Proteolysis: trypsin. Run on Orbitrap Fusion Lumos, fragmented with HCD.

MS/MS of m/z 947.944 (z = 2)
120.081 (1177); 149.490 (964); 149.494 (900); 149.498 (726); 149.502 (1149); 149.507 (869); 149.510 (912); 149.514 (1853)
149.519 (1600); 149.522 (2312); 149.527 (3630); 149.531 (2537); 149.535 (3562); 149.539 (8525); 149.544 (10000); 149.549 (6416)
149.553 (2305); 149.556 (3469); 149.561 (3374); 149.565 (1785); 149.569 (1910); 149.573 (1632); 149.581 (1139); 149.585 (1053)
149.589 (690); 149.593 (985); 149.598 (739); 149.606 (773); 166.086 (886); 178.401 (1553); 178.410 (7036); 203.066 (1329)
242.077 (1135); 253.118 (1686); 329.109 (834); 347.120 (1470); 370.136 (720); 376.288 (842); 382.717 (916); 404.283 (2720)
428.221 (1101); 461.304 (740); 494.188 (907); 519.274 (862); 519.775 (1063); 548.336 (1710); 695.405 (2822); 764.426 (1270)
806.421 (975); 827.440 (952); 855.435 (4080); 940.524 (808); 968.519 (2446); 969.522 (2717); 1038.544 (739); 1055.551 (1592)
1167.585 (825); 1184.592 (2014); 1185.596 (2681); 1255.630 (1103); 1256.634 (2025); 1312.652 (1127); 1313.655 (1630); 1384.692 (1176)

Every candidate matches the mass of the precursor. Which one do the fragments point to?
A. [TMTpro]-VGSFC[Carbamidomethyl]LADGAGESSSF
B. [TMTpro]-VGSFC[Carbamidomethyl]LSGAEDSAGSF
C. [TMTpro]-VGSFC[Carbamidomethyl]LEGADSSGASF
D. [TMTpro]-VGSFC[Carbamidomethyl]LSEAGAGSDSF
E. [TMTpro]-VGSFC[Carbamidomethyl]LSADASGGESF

Candidate D. In terms of matched b and y ions, the counts are 8 for A, 10 for B, 8 for C, 12 for D and 10 for E.

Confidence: firm, 99%
Assigned peaks: [(166.086, "y1 +F"), (253.118, "y2 +S"), (404.283, "b1 +[TMTpro]-V"), (461.304, "b2 +G"), (548.336, "b3 +S"), (695.405, "b4 +F"), (855.435, "b5 +C[Carbamidomethyl]"), (968.519, "b6 +L"), (1055.551, "b7 +S"), (1184.592, "b8 +E"), (1255.630, "b9 +A"), (1312.652, "b10 +G"), (494.188, "y5-H2O"), (376.288, "a1"), (827.440, "a5"), (940.524, "a6"), (347.120, "GSDS internal"), (120.081, "imm F"), (969.522, "b6 isotope"), (1185.596, "b8 isotope"), (1313.655, "b10 isotope")]